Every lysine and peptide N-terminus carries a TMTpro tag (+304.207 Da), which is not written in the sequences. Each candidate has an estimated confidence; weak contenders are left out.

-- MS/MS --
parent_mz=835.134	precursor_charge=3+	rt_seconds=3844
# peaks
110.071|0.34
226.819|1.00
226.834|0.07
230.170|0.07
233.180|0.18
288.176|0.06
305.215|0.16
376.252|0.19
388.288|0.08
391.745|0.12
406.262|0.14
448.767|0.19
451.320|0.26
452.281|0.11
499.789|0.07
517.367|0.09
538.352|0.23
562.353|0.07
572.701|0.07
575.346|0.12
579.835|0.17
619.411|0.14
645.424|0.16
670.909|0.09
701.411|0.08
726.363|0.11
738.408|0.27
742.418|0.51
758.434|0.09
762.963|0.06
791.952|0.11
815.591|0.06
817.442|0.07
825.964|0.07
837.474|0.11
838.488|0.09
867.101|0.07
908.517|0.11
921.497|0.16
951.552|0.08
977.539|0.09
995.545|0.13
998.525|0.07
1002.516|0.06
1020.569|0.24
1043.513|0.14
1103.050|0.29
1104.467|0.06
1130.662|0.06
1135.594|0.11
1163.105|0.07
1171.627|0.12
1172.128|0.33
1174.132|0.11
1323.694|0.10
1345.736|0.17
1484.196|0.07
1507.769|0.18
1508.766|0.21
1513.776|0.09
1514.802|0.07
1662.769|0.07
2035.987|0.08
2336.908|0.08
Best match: EYEKPLN(deam)VYGYSK (prob. 0.99)
Monoisotopic mass: 2502.3828 Da; Explained intensity: 28%; Cleavages seen: 9 of 12; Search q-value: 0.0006; Measured neutral mass: 2502.380 Da
What each peak is: {"305.215": "whole tag", "406.262": "a1", "451.320": "y1", "538.352": "y2", "579.835": "b4^2", "701.411": "y3", "726.363": "b3", "742.418": "b7^2", "758.434": "y4", "791.952": "b8^2", "921.497": "y5", "1020.569": "y6", "1135.594": "y7", "1345.736": "y9"}

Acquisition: Digestion: trypsin. Instrument: Orbitrap Fusion Lumos.